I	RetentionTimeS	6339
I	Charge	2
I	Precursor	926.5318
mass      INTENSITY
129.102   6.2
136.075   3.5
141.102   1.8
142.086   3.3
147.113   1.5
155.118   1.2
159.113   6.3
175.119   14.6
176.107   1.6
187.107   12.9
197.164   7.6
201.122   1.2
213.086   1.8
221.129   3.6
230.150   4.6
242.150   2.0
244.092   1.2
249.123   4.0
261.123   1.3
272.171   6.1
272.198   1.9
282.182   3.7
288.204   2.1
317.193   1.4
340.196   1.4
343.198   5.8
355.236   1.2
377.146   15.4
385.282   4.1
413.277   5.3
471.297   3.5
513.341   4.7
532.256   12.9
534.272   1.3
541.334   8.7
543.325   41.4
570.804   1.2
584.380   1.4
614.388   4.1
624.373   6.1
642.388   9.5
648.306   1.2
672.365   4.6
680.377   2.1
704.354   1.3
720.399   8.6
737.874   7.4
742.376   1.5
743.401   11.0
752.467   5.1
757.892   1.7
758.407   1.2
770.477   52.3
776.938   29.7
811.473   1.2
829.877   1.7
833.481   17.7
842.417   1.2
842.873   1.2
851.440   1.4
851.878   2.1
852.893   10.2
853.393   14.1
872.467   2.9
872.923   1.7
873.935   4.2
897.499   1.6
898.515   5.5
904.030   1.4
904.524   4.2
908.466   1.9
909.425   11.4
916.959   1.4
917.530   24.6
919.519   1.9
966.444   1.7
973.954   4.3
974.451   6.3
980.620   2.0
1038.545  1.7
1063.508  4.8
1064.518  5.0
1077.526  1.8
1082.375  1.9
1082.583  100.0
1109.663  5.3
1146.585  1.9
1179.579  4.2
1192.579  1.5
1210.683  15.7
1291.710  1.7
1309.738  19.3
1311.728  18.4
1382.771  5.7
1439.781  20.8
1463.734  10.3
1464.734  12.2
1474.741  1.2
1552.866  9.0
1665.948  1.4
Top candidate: K[+58.0055]LIGATKPLEAEPGTIR
Probability: 75%
Measured neutral mass: 1851.049 Da
Fragment ions: {"a(1)": 159.11, "y(1)": 175.12, "internal-TK": 230.15, "internal-IGA": 242.15, "a(2)": 272.20, "b(2)-H2O": 282.18, "y(2)": 288.20, "internal-IGAT": 343.20, "internal-LIGA": 355.24, "a(3)": 385.28, "b(3)": 413.28, "a(5)": 513.34, "b(5)": 541.33, "y(5)": 543.33, "a(6)": 614.39, "b(6)-H2O": 624.37, "b(6)": 642.39, "y(6)": 672.37, "y(14)++": 720.40, "y(7)": 743.40, "b(7)-H2O": 752.47, "b(7)": 770.48, "y(15)++": 776.94, "y(16)++": 833.48, "precursor-H2O++": 917.53, "b(9)": 980.62, "y(10)": 1082.58, "b(10)": 1109.66, "y(11)": 1210.68, "b(12)-H2O": 1291.71, "b(12)": 1309.74, "y(12)": 1311.73, "y(13)": 1382.77, "y(14)": 1439.78, "y(15)": 1552.87, "y(16)": 1665.95}

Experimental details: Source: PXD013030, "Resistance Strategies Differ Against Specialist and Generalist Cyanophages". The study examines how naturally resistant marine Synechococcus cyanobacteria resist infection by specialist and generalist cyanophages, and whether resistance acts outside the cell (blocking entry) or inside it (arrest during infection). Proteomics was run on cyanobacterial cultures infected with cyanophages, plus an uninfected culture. The sample: organism: Synechococcus; treatment: cyanophage infection. Digestion enzyme: trypsin. Spectra were recorded on Q Exactive using HCD fragmentation.